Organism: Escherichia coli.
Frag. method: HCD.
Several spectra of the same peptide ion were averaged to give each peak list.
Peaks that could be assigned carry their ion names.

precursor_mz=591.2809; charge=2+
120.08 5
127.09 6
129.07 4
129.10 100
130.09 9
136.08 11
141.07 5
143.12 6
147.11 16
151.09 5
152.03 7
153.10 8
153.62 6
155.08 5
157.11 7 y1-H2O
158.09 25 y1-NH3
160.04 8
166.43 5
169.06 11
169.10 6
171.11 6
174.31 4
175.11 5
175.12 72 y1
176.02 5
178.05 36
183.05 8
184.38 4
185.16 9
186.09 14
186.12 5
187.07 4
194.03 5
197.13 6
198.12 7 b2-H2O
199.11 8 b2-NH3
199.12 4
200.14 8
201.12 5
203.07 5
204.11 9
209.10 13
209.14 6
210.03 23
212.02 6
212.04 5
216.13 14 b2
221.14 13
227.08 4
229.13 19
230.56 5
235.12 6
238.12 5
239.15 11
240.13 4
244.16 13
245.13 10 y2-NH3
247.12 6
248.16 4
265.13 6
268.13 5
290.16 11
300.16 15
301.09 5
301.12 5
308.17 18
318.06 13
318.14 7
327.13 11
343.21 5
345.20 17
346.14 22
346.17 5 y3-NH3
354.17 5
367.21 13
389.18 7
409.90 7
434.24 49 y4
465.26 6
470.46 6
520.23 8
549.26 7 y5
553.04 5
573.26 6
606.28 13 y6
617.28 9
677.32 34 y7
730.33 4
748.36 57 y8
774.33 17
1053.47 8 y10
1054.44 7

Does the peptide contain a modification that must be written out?
Yes, record dioxidation on W3.

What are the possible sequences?
#1 KSW(+31.99)AAGDATSR 0.99